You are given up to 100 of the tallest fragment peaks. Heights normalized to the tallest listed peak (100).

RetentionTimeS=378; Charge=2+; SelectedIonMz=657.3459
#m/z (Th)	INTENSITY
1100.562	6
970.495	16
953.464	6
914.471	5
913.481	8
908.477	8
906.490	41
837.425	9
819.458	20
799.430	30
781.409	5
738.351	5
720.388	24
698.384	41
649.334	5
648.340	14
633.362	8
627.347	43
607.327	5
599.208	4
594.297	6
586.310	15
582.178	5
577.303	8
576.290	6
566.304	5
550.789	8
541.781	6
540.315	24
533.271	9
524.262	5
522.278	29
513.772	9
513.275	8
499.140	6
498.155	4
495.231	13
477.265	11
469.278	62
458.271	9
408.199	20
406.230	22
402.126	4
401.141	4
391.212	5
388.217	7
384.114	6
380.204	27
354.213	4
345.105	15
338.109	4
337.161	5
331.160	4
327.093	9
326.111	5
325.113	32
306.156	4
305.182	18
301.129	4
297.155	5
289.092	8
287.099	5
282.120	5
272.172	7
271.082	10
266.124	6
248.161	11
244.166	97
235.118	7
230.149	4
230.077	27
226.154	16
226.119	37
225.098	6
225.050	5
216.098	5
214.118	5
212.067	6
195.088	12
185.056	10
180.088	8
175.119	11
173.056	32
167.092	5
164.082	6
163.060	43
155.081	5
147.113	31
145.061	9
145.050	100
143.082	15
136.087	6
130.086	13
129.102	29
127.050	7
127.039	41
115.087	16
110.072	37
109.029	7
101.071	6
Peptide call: AAAGHSVSGVATGTK
Conf.: 99%
Competing matches: none
Mods: none
Chemical formula: C54H92N18O20
Calculated monoisotopic mass: 1312.6735 Da
Error: +2.8 ppm
Explained intensity: 36%
From protein: adenylate kinase (CHLRE_06g249900v5, A8HYW3)
Location: 26-40
Species: Chlamydomonas reinhardtii
Precursor neutral mass: 1312.677 Da
Cleavage: one end was not made by the enzyme
Fragment matches: 110.072 -> Imm-H, 115.087 -> a2, 129.102 -> y1-H2O, 130.086 -> y1-NH3, 143.082 -> b2, 147.113 -> y1, 214.118 -> b3, 230.149 -> y2-H2O, 248.161 -> y2, 266.124 -> int(AGH), 282.120 -> int(GHS), 305.182 -> y3, 331.160 -> int(SVSG), 337.161 -> int(AAGH), 380.204 -> a5, 388.217 -> y4-H2O, 406.230 -> y4, 408.199 -> b5, 477.265 -> y5, 495.231 -> b6, 513.275 -> y11-H2O^2, 513.772 -> y11-H2O^2 M+1, 522.278 -> y11^2, 541.781 -> y12-H2O^2, 550.789 -> y12^2, 566.304 -> a7, 576.290 -> b7-H2O, 577.303 -> y13-H2O^2, 586.310 -> y13^2, 594.297 -> b7, 633.362 -> y7, 648.340 -> parent-H2O^2, 720.388 -> y8, 738.351 -> b9, 819.458 -> y9, 837.425 -> b10, 906.490 -> y10, 1100.562 -> y12

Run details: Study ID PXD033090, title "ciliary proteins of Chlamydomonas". The specimen is from Chlamydomonas reinhardtii. Sample conditions: strain: 21gr (CC-1690, mt+); genotype: wild type; material: cilia. Protease: trypsin. The instrument in this experiment was Q Exactive HF; ions were fragmented by HCD.